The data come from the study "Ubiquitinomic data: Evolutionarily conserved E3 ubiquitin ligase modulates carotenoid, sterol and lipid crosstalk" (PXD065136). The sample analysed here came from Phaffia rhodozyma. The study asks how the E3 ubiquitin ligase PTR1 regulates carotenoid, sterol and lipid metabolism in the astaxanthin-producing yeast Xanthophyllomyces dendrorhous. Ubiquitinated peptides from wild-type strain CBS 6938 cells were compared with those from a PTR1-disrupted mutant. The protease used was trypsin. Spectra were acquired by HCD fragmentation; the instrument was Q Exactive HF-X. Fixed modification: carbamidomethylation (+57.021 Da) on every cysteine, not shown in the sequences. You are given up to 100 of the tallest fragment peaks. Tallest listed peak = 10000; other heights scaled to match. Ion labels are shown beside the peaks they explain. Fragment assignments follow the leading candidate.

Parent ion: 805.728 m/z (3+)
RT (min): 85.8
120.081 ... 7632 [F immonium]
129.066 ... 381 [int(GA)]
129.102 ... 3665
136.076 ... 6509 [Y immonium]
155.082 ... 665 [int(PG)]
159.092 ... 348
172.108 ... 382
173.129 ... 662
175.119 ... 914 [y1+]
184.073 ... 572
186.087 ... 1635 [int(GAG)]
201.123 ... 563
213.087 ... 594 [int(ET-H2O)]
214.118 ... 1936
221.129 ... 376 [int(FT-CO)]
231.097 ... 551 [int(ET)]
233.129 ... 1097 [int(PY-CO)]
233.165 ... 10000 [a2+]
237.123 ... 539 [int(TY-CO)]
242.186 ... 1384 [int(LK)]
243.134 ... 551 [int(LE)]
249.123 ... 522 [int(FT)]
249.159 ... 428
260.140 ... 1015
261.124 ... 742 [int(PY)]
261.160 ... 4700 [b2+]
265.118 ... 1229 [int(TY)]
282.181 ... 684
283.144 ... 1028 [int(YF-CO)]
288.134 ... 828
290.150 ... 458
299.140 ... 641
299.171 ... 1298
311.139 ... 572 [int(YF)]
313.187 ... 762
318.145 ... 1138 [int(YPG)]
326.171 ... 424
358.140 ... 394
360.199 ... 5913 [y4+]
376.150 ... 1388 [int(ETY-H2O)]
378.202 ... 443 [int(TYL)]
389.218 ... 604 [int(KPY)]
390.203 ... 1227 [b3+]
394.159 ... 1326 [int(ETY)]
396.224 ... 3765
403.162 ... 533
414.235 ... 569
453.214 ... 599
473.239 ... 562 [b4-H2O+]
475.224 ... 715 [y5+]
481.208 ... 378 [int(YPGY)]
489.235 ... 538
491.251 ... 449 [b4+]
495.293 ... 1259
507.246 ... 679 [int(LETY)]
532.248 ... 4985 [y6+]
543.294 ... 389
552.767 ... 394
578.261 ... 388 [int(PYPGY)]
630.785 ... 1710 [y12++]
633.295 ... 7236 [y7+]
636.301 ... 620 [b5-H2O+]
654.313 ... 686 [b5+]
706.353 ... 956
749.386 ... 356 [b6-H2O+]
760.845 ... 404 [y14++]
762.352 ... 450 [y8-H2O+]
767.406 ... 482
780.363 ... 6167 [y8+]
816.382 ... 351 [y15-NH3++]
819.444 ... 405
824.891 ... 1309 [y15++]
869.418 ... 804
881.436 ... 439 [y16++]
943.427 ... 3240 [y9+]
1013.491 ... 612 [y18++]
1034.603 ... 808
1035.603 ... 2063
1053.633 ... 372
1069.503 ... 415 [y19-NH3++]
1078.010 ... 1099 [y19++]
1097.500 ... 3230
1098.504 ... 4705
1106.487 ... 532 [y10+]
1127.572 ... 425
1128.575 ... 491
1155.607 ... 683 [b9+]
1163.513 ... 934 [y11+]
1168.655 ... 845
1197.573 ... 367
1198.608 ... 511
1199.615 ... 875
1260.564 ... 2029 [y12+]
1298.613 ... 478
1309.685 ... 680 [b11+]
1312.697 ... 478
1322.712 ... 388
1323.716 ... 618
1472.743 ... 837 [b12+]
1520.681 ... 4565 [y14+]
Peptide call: FLETYLKPYPGYYFTGDGAGR (99%)
Modifications: none
Molecular formula: C116H159N25O32
Theoretical neutral mass: 2414.1583 Da
Cleavages seen: 16 of 20
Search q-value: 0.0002
Protein: Acetyl-coenzyme A synthetase (A0A0F7SUN2)
Protein positions: 498-518
Order taken from the database: F1-L2, P8-Y9, G18-G20